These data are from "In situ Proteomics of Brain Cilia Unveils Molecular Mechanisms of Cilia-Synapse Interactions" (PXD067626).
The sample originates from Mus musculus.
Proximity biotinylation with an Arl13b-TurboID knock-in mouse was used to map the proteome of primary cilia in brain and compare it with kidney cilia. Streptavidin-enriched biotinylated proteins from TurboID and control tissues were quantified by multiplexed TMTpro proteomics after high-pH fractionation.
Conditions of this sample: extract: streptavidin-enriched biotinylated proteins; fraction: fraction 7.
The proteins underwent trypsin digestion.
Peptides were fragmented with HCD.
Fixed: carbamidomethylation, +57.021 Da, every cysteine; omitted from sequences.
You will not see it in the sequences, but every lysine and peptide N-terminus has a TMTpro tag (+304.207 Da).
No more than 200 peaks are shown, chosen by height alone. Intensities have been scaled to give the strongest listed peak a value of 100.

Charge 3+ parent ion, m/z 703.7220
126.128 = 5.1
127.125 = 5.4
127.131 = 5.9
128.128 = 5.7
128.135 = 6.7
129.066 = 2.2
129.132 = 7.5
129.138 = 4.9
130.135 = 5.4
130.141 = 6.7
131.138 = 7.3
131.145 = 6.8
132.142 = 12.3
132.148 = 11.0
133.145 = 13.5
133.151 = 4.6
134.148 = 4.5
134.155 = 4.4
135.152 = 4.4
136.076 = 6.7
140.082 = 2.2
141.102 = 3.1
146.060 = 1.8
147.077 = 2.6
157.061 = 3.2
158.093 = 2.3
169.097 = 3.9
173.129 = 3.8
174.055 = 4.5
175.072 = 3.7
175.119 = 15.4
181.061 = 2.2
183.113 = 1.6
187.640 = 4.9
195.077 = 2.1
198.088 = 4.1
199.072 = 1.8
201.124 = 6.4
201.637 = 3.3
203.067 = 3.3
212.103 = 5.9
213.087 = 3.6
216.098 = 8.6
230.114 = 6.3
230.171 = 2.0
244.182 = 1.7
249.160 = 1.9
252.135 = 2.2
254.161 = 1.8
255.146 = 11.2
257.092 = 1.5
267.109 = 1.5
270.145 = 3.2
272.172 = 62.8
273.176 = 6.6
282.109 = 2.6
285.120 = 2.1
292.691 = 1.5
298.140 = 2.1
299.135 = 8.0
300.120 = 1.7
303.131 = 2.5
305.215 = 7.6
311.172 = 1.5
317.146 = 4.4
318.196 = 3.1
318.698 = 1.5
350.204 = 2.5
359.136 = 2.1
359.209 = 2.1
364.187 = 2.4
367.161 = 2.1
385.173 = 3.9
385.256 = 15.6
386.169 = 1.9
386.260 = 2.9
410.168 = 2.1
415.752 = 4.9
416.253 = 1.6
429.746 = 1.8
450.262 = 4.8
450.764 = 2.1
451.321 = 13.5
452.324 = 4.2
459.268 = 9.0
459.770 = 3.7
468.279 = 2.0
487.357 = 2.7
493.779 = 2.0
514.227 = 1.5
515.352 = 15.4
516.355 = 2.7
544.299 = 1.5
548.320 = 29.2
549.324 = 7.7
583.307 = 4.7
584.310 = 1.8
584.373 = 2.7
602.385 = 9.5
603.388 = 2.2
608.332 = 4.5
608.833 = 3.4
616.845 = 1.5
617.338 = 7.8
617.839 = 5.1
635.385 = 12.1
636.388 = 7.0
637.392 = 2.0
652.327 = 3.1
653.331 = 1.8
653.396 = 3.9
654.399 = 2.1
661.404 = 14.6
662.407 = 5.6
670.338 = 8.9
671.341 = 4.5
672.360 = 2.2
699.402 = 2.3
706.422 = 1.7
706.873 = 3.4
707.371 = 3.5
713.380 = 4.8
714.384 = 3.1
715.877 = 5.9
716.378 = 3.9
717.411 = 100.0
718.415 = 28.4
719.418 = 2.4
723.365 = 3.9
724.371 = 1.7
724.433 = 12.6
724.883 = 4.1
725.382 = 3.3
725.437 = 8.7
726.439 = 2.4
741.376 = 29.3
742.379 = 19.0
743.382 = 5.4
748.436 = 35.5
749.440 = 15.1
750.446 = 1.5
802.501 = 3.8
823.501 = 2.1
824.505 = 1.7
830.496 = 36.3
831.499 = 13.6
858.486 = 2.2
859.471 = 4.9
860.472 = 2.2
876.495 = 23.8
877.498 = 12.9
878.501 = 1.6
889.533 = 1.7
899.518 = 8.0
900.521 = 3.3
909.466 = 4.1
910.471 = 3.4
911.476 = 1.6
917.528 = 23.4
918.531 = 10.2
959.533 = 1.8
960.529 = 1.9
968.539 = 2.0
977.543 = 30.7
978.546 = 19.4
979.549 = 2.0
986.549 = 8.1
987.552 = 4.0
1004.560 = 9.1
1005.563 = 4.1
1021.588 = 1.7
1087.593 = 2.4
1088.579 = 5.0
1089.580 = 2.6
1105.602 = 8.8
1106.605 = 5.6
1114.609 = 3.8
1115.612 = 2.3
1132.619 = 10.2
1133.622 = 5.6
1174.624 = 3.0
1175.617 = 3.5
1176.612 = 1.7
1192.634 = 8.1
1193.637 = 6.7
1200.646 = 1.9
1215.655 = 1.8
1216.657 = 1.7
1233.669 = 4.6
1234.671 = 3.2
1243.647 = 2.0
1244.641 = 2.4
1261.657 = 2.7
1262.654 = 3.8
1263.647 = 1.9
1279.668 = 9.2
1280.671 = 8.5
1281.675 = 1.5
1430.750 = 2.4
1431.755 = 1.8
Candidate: PLSDISSQTQSIYIPR
Chance of being right: 0.99
Mods: only the fixed ones; Monoisotopic mass: 2108.1438 Da; Intensity explained: 73%; From protein: V-type proton ATPase catalytic subunit A (Atp6v1a, P50516); Order not shown by the fragments: P1-L2
Annotated peaks: 126.13: reporter; 127.13: reporter; 127.13: reporter; 128.13: reporter; 128.14: reporter; 129.13: reporter; 129.14: reporter; 130.14: reporter; 130.14: reporter; 131.14: reporter; 131.15: reporter; 132.14: reporter; 132.15: reporter; 133.15: reporter; 133.15: reporter; 134.15: reporter; 134.16: reporter; 135.15: reporter; 136.08: immonium Y; 147.08: int SS-CO; 157.06: int SS-H2O; 158.09: y1-NH3+; 173.13: int LS-CO; 175.07: int SS; 175.12: y1+; 183.11: int LS-H2O; 198.09: int SQ-H2O; 201.12: int LS; 203.07: int SD; 212.10: int QT-H2O; 216.10: int SQ; 230.11: int QT; 254.16: y2-H2O+; 255.15: y2-NH3+; 272.17: y2+; 273.18: y2+ M+1; 285.12: int SSQ-H2O; 299.14: int SQT-H2O; 303.13: int SSQ; 305.22: cleaved tag; 317.15: int SQT; 364.19: int SIY; 385.26: y3+; 386.26: y3+ M+1; 429.75: y7-H2O++; 487.36: a2+; 515.35: b2+; 516.36: b2+ M+1; 544.30: y9-H2O++; 548.32: y4+; 549.32: y4+ M+1; 584.37: b3-H2O+; 602.39: b3+; 603.39: b3+ M+1; 661.40: y5+; 662.41: y5+ M+1; 699.40: b4-H2O+; 717.41: b4+; 718.42: b4+ M+1; 719.42: b4+ M+2; 748.44: y6+; 749.44: y6+ M+1; 750.45: y6+ M+2; 802.50: a5+; 830.50: b5+; 831.50: b5+ M+1; 858.49: y7-H2O+; 859.47: y7-NH3+; 860.47: y7-NH3+ M+1; 876.50: y7+; 877.50: y7+ M+1; 878.50: y7+ M+2; 889.53: a6+; 899.52: b6-H2O+; 900.52: b6-H2O+ M+1; 917.53: b6+; 918.53: b6+ M+1; 959.53: y8-H2O+; 960.53: y8-H2O+ M+1; 977.54: y8+; 978.55: y8+ M+1; 979.55: y8+ M+2; 986.55: b7-H2O+; 987.55: b7-H2O+ M+1; 1004.56: b7+; 1005.56: b7+ M+1; 1087.59: y9-H2O+; 1088.58: y9-NH3+; 1089.58: y9-NH3+ M+1; 1105.60: y9+; 1106.61: y9+ M+1; 1114.61: b8-H2O+; 1115.61: b8-H2O+ M+1; 1132.62: b8+; 1133.62: b8+ M+1; 1174.62: y10-H2O+; 1175.62: y10-NH3+; 1176.61: y10-NH3+ M+1; 1192.63: y10+; 1193.64: y10+ M+1; 1215.66: b9-H2O+; 1216.66: b9-H2O+ M+1; 1233.67: b9+; 1234.67: b9+ M+1; 1261.66: y11-H2O+; 1262.65: y11-H2O+ M+1; 1263.65: y11-H2O+ M+2; 1279.67: y11+; 1280.67: y11+ M+1; 1281.68: y11+ M+2; 1430.75: b11-H2O+; 1431.76: b11-H2O+ M+1